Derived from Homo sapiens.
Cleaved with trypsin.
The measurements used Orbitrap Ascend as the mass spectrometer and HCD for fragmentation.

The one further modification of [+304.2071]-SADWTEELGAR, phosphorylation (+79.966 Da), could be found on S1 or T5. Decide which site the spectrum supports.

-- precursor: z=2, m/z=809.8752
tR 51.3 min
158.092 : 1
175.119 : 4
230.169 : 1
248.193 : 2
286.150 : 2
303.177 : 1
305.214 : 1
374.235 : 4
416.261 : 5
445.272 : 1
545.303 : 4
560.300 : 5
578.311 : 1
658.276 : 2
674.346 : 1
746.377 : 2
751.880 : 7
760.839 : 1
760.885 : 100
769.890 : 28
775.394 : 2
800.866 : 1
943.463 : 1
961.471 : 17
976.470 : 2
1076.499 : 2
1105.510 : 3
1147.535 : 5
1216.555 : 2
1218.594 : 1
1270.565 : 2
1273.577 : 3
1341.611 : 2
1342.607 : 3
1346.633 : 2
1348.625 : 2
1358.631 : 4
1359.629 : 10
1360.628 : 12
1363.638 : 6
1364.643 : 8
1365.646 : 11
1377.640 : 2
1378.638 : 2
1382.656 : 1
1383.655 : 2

The modified residue is S1: [+304.2071]-S[+79.9663]ADWTEELGAR. Supporting ion data: y7 at 775.394, y8 at 961.471 and y10 at 1147.535. Fit: S1, not T5.

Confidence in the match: 99%
What each peak is: 158.092 -> y1-NH3 | 175.119 -> y1 | 286.150 -> y3-NH3 | 303.177 -> y3 | 305.214 -> tag ion | 416.261 -> y4 | 445.272 -> b2-H3PO4 | 545.303 -> y5 | 560.300 -> b3-H3PO4 | 658.276 -> b3 | 674.346 -> y6 | 746.377 -> b4-H3PO4 | 760.885 -> precursor-H3PO4^2 | 775.394 -> y7 | 800.866 -> precursor-H2O^2 | 943.463 -> y8-H2O | 961.471 -> y8 | 976.470 -> b6-H3PO4 | 1076.499 -> y9 | 1105.510 -> b7-H3PO4 | 1147.535 -> y10 | 1218.594 -> b8-H3PO4